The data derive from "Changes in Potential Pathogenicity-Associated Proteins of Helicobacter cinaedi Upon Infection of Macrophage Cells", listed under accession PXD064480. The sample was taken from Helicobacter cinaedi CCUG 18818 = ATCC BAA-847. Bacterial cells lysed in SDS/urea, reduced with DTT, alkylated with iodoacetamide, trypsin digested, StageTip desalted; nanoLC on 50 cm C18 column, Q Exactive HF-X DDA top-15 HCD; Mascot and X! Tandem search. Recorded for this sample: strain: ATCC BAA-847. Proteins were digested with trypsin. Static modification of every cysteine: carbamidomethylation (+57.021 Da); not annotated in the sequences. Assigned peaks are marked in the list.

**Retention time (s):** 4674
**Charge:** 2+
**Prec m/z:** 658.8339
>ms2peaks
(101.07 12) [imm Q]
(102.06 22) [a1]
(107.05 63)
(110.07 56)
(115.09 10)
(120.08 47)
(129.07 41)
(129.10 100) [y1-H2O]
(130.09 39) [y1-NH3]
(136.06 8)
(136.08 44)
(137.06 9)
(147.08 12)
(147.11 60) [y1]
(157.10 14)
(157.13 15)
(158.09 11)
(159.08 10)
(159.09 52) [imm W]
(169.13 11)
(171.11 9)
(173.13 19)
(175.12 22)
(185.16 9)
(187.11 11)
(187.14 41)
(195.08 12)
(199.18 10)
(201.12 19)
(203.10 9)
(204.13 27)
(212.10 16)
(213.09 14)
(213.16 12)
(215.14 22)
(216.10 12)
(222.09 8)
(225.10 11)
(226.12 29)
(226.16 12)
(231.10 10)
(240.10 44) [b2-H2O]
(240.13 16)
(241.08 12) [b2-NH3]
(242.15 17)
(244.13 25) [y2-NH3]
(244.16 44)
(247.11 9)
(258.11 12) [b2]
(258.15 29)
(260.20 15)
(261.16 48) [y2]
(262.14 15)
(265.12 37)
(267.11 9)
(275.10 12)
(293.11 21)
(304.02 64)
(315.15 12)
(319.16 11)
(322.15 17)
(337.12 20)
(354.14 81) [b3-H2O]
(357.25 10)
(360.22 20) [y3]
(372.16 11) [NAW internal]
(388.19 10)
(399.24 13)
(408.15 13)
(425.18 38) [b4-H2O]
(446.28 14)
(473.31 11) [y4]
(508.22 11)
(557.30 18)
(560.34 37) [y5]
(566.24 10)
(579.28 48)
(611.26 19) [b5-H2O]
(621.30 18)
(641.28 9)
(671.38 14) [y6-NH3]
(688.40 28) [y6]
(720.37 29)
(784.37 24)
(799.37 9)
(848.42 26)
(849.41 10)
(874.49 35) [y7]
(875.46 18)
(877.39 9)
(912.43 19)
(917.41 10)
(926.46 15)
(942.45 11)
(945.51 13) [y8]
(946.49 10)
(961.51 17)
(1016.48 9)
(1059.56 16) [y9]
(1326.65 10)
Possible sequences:
1. EQNAWQSLVNK: 0.99
Molecular formula: C57H89N17O19; Theoretical neutral mass: 1315.6521 Da; Mass error: +0.9 ppm; Cleavages seen: 9 of 10; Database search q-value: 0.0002; Protein: Small ribosomal subunit protein bS6 (rpsF, A0AAI8MLE7); Location: 98-108; Taxon: Helicobacter cinaedi; Measured neutral mass: 1315.653 Da